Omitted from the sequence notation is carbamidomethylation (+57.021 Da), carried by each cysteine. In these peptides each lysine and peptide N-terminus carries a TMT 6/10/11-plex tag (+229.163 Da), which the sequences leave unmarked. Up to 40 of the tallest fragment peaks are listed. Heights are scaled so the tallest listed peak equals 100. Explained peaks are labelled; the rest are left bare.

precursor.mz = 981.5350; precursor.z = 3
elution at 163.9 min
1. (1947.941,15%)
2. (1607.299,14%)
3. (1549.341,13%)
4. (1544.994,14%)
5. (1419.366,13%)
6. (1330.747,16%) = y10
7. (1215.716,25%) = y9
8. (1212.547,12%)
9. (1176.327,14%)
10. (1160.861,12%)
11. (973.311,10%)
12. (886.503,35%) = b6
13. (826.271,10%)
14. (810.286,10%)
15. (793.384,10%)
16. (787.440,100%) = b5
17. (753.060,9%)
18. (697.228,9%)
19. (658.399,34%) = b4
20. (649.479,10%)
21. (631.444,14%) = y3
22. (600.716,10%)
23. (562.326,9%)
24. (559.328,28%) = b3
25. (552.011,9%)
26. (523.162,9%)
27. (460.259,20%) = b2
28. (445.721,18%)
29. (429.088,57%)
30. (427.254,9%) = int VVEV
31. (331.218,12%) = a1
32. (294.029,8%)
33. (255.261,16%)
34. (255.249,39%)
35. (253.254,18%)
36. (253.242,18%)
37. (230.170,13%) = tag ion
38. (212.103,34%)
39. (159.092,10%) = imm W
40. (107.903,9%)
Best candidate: ETVVEVPNITWDDIGGLEDVKR (85%)
PTMs: only the fixed ones; Chemical formula: C125[13C]8H214N30[15N]2O42; Precursor mass error: +1.0 ppm; Explained intensity: 42%; Backbone bonds with an ion: 8 of 21; Source protein: Transitional endoplasmic reticulum ATPase (A0A3Q2CVW5); Organism: Cyprinodon variegatus; Measured neutral mass: 2941.583 Da; Order not shown by the fragments: E1-T2, P7-D12, I14-D19, V20-R22

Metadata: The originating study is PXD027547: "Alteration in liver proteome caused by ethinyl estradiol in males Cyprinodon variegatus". Biological source: Cyprinodon variegatus. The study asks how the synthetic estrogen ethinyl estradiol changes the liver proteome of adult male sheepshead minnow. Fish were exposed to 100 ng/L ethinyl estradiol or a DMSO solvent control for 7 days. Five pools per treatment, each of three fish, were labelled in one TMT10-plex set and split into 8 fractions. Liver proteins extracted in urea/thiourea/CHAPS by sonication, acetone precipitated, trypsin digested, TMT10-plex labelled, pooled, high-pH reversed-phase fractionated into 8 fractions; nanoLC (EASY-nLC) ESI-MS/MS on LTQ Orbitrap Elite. The sample: run type: fraction series; material: liver; sex: male; TMT mix: 5 ethinyl estradiol 100 ng/L pools and 5 solvent control (DMSO) pools; time: 7 days exposure. Proteins were cut into peptides with trypsin. Instrument = LTQ Orbitrap Elite.